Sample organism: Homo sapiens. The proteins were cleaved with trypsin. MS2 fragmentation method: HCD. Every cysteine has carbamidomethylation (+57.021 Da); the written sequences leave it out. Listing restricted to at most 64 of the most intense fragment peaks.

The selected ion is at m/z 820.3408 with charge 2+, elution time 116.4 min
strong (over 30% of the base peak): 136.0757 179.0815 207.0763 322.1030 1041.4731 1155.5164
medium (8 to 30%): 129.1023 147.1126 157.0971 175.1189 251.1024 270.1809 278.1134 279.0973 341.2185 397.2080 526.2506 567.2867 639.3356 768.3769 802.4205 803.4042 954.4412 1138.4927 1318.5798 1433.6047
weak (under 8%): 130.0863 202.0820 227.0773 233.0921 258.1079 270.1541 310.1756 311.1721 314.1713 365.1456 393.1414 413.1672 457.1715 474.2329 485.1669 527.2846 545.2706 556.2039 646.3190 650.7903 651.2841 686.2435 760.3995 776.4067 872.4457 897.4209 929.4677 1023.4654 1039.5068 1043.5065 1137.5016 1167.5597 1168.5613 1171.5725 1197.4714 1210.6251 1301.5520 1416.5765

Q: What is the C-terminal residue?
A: Lysine, written K.

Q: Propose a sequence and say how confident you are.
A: (carb)-YDYNSGEELESYK
Estimated confidence: near certain

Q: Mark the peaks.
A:
immonium Y: 136.0757
a1+: 179.0815
b1+: 207.0763
b2+: 322.1030
y10+: 1155.5164
y9+: 1041.4731
int DY: 279.0973
y8+: 954.4412
y3+: 397.2080
int SY: 251.1024
y12+: 1433.6047
y4+: 526.2506
y1+: 147.1126
y6+: 768.3769
y1-H2O+: 129.1023
y10-NH3+: 1138.4927
int YN: 278.1134
y11+: 1318.5798
y5+: 639.3356
y2+: 310.1756
b3+: 485.1669
y7+: 897.4209
a3+: 457.1715
y11-NH3++: 651.2841
y10-H2O+: 1137.5016
int SY-H2O: 233.0921
y12-NH3+: 1416.5765
int DYN: 393.1414
b5+: 686.2435
int NS: 202.0820
y9-H2O+: 1023.4654
y11-NH3+: 1301.5520
y1-NH3+: 130.0863
y11-H2O++: 650.7903
int YNS: 365.1456